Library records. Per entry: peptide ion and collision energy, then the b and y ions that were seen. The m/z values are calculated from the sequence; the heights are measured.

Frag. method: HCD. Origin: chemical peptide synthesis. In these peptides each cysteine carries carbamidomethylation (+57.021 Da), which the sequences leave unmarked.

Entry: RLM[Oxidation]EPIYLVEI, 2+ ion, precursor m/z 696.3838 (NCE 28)
132.102 : 60 [y1],
261.145 : 130 [y2],
360.213 : 60 [y3],
378.707 : 50 [b6++],
460.239 : 380 [b7++],
473.297 : 10 [y4],
516.781 : 480 [b8++],
546.270 : 40 [b4],
566.315 : 100 [b9++],
630.836 : 30 [b10++],
756.407 : 440 [b6],
919.471 : 860 [b7],
1032.555 : 1000 [b8],
1131.623 : 630 [b9],
1260.666 : 100 [b10]

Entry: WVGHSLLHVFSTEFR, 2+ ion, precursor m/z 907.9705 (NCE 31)
175.119 : 300 [y1],
322.187 : 390 [y2],
480.235 : 160 [b4],
552.278 : 60 [y4],
567.267 : 110 [b5],
639.310 : 220 [y5],
668.356 : 60 [y11++],
680.352 : 190 [b6],
736.886 : 350 [y12++],
747.380 : 190 [b13++],
765.397 : 930 [y13++],
786.378 : 670 [y6],
793.436 : 310 [b7],
814.931 : 340 [y14++],
885.446 : 530 [y7],
930.494 : 180 [b8],
1022.505 : 1000 [y8],
1029.563 : 190 [b9],
1135.589 : 510 [y9],
1248.674 : 340 [y10],
1335.706 : 610 [y11],
1529.786 : 160 [y13]

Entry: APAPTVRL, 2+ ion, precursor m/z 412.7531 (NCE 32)
132.102 : 50 [y1],
169.097 : 460 [b2],
240.134 : 70 [b3],
288.203 : 10 [y2],
293.190 : 330 [y5++],
328.708 : 10 [y6++],
377.235 : 80 [y7++],
387.271 : 40 [y3],
488.319 : 140 [y4],
585.372 : 1000 [y5],
656.409 : 490 [y6],
693.404 : 10 [b7],
753.462 : 100 [y7]

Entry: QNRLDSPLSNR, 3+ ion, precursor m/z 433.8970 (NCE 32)
175.119 : 190 [y1],
289.162 : 60 [y2],
293.669 : 300 [y5++],
314.164 : 40 [b5++],
357.680 : 20 [b6++],
376.194 : 1000 [y3],
399.210 : 50 [b3],
406.206 : 50 [b7++],
489.278 : 750 [y4],
512.294 : 40 [b4],
529.291 : 50 [y9++],
586.331 : 650 [y5],
627.321 : 270 [b5],
673.363 : 200 [y6],
714.353 : 260 [b6],
788.390 : 40 [y7]

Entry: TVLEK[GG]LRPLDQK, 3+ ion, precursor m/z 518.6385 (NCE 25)
201.123 : 150 [b2],
275.171 : 60 [y2],
314.207 : 10 [b3],
477.790 : 20 [b7++],
556.333 : 30 [y8++],
600.335 : 30 [y5],
620.854 : 130 [y9++],
640.372 : 20 [b10++],
677.396 : 1000 [y10++],
726.930 : 30 [y11++]

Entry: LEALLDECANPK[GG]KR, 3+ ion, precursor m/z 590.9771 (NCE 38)
175.119 : 330 [y1],
243.134 : 1000 [b2],
303.214 : 130 [y2],
314.171 : 460 [b3],
321.706 : 50 [y4++],
414.246 : 50 [y6++],
494.261 : 110 [y7++],
558.783 : 260 [y8++],
616.296 : 440 [y9++],
642.405 : 950 [y4],
672.838 : 510 [y10++],
729.380 : 150 [y11++],
756.448 : 460 [y5],
764.899 : 260 [y12++],
784.409 : 60 [b7],
827.485 : 490 [y6],
829.420 : 160 [y13++],
987.515 : 520 [y7],
1116.558 : 310 [y8],
1231.585 : 620 [y9],
1344.669 : 180 [y10]

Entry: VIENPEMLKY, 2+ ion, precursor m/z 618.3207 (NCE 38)
182.081 : 200 [y1],
213.160 : 1000 [b2],
310.176 : 920 [y2],
342.202 : 170 [b3],
390.702 : 170 [y6++],
423.260 : 250 [y3],
456.245 : 50 [b4],
554.301 : 280 [y4],
682.341 : 20 [b6],
683.343 : 80 [y5],
780.396 : 610 [y6],
894.439 : 180 [y7],
1023.482 : 300 [y8],
1136.566 : 70 [y9]